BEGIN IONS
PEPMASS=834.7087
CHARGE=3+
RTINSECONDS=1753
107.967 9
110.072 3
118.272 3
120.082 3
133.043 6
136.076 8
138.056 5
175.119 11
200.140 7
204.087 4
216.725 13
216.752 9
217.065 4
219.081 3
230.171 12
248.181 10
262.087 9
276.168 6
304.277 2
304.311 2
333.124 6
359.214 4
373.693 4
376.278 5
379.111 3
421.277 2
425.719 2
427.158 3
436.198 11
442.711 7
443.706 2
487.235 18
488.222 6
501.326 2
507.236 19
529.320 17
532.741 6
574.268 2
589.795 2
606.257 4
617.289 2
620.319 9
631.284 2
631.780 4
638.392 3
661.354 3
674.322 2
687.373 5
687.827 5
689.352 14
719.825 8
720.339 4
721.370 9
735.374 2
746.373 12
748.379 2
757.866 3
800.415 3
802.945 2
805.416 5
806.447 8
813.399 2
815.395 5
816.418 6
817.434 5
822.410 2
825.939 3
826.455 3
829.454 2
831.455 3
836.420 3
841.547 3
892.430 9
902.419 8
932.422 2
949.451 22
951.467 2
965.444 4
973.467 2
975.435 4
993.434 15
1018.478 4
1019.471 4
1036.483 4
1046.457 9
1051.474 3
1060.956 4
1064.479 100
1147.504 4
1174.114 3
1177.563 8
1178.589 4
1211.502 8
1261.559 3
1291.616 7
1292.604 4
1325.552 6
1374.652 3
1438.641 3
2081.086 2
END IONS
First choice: [TMT6plex]-EGIC[Carbamidomethyl]GSC[Carbamidomethyl]AM[Oxidation]NIN[Deamidated]GGNTLAC[Carbamidomethyl]TR (very strong, 98%)
PTMs: a TMT 6/10/11-plex tag on the N-terminus, carbamidomethylation on C4, carbamidomethylation on C7, oxidation on M9, deamidation on N12 and carbamidomethylation on C19
Formula: C94[13C]4H165N30[15N]O37S4
Intensity explained: 60%
Cleavages seen: 17 of 20
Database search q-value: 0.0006
Neutral mass: 2501.104 Da
Ion assignments:
133.043,imm(C(cam))
175.119,y1
219.081,AM[Oxidation] internal
230.171,cleaved tag
262.087,M[Oxidation]N internal
276.168,y2
333.124,AM[Oxidation]N internal
359.214,b1
379.111,C[Carbamidomethyl]AM[Oxidation] internal
436.198,y3
501.326,a3
507.236,y4
529.320,b3
532.741,y10²⁺
620.319,y5
661.354,a4
687.827,y13-CH4SO²⁺
689.352,b4
719.825,y13²⁺
721.370,y6
746.373,b5
815.395,b6-H2O
892.430,y8
932.422,y9-NH3
949.451,y9
965.444,a7
975.435,b7-H2O
993.434,b7
1036.483,a8
1046.457,b8-H2O
1064.479,b8
1147.504,b9-CH4SO
1177.563,y11
1211.502,b9
1261.559,b10-CH4SO
1291.616,y12
1325.552,b10
1374.652,y13-CH4SO
1438.641,b11

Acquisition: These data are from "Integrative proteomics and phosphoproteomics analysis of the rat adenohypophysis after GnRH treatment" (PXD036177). Source species: Rattus norvegicus. Conditions of this sample: material: adenohypophysis; multiplexed conditions: negative control and GnRH (gonadorelin) treated. Proteolysis: trypsin. The spectra come from Q Exactive HF, and fragmentation was by HCD.